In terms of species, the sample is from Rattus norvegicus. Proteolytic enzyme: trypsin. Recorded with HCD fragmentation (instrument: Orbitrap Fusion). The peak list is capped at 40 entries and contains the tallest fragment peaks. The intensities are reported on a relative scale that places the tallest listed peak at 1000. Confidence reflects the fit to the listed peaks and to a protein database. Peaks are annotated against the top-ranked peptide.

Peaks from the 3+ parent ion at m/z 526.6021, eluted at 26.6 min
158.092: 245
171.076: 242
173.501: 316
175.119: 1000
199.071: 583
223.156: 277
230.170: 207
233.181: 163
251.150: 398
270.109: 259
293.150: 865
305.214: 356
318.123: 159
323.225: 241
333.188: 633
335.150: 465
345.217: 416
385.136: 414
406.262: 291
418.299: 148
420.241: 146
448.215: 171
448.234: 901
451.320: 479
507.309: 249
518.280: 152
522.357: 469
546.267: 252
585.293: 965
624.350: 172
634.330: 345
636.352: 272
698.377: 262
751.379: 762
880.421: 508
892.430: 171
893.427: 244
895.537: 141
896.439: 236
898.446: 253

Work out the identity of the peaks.
158.09	y1-NH3
175.12	y1
223.16	int. IH-CO
251.15	int. IH
293.15	y4++
305.21	cleaved tag
318.12	y2-NH3
335.15	y2
406.26	b1
448.23	y3
507.31	b2
585.29	y4
636.35	b3
698.38	y5
751.38	b4
880.42	b5

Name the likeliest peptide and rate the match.
[TMTpro]-TTEDEIHIC[Carbamidomethyl]R - 0.99

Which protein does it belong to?
Low-density lipoprotein receptor (Ldlr, P35952), residues 850 to 859.

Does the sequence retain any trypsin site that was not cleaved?
Zero.

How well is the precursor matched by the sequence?
Calculation gives m/z 526.6019, hence an error of +0.3 ppm.